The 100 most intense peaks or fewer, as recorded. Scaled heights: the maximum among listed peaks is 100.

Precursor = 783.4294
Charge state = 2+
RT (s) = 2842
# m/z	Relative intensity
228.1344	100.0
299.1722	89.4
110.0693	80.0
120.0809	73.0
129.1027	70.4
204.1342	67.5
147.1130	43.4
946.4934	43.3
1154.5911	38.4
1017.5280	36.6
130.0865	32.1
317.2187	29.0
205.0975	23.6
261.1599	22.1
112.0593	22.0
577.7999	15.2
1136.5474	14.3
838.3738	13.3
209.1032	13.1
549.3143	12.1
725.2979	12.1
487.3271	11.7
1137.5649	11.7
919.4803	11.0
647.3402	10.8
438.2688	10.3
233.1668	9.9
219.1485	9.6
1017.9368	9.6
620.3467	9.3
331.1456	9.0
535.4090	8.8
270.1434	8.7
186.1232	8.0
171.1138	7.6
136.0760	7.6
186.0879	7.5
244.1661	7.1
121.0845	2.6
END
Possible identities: {"INAIHAGLEC[Carbamidomethyl]GLLGK": "firm, 99%"}
Calculated mass: 1564.8395 Da | Share of listed intensity explained: 74% | Protein match: Cytosol non-specific dipeptidase (TPE_1481, S6A3Z7) | Location: 422-436 | Measured neutral mass: 1564.844 Da
Assignments:
110.0693 H immonium
129.1027 y1-H2O
130.0865 y1-NH3
147.1130 y1
171.1138 internal GL
186.0879 internal NA
186.1232 y2-H2O
204.1342 y2
209.1032 internal HA
228.1344 b2
299.1722 b3
317.2187 y3
331.1456 internal C[Carbamidomethyl]GL
487.3271 y5
549.3143 b5
577.7999 y11++
620.3467 b6
946.4934 y9
1017.5280 y10
1136.5474 b11
1137.5649 y11-NH3
1154.5911 y11

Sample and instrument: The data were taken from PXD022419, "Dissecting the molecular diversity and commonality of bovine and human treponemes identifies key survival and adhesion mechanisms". Experimental condition: organism: Treponema pedis; material: cell pellet. The protease here was trypsin. Note that the instrument was Q Exactive.